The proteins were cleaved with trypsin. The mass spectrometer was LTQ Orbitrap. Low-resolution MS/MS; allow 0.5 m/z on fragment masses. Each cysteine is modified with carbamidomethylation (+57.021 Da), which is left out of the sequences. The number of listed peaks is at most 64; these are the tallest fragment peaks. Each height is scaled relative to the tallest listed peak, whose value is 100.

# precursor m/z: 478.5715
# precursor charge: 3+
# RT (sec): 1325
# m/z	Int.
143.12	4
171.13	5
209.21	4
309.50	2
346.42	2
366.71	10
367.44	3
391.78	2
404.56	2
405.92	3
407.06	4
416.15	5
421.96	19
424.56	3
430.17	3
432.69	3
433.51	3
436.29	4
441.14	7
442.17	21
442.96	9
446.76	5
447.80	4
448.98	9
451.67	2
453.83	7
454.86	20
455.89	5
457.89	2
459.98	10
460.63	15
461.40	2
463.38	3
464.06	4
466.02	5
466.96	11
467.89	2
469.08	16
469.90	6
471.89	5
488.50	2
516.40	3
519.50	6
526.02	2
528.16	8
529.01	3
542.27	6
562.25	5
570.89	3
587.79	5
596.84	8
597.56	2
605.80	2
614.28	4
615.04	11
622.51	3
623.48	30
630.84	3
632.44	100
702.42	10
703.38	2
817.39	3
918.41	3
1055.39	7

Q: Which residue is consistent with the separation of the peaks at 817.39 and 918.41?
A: Gap: 101.02 | Match: threonine (T) | Residue mass: 101.05

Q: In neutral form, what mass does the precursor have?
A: It is 1432.693 Da, since (m/z − 1.00728) × 3 gives that value.

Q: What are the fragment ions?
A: 143.12 is a2+; 171.13 is b2+; 366.71 is b7++; 421.96 is y10+++; 441.14 is y3+; 446.76 is b8++; 448.98 is y11-H2O+++; 454.86 is y11+++; 459.98 is y7++; 528.16 is y8++; 542.27 is y4+; 570.89 is b10++; 596.84 is y9++; 623.48 is y10-H2O++; 632.44 is y10++; 702.42 is y5+; 703.38 is y5+ isotope; 817.39 is y6+; 918.41 is y7+; 1055.39 is y8+

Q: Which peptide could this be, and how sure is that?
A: AVAHHTDCTFIR[Label:13C(6)]
Match confidence: 99%

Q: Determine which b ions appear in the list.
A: b2, b7, b8 and b10.